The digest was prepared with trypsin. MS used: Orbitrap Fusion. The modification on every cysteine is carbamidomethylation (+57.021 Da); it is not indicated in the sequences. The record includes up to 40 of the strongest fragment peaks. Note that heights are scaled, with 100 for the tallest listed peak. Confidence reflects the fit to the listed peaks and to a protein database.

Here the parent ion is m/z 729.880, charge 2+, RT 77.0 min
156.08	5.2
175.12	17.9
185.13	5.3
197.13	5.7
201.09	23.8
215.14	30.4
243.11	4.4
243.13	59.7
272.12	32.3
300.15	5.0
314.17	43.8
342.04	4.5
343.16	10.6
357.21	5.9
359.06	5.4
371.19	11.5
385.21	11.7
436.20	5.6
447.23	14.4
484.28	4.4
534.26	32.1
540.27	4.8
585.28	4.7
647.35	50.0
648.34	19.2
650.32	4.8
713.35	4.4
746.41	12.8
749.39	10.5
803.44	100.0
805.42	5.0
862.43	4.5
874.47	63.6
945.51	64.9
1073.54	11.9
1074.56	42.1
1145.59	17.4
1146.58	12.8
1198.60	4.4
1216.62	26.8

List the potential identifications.
LEAAEAAGVLSASGGR
Conf.: secure
Lower-ranked matches: none

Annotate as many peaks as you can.
175.12 y1
201.09 internal EA
215.14 a2
243.13 b2
272.12 internal EAA
314.17 b3
343.16 internal AAEA
357.21 a4
385.21 b4
447.23 y5
534.26 y6
585.28 b6
647.35 y7
713.35 b8
746.41 y8
803.44 y9
874.47 y10
945.51 y11
1074.56 y12
1145.59 y13
1216.62 y14

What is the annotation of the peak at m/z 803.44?
The peak at m/z 803.44 is the ion y9, which here means the last 9 residues (GVLSASGGR), charge 1+.

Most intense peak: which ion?
m/z: 803.44 | Ion: y9 | Description: the last 9 residues (GVLSASGGR), charge 1+

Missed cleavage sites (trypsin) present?
None were missed.

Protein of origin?
Nucleotidyltransferase/CBS/cyclic nucleotide-binding domain protein (SPO1809, Q5LSF9, Ruegeria pomeroyi), residues 526 to 541.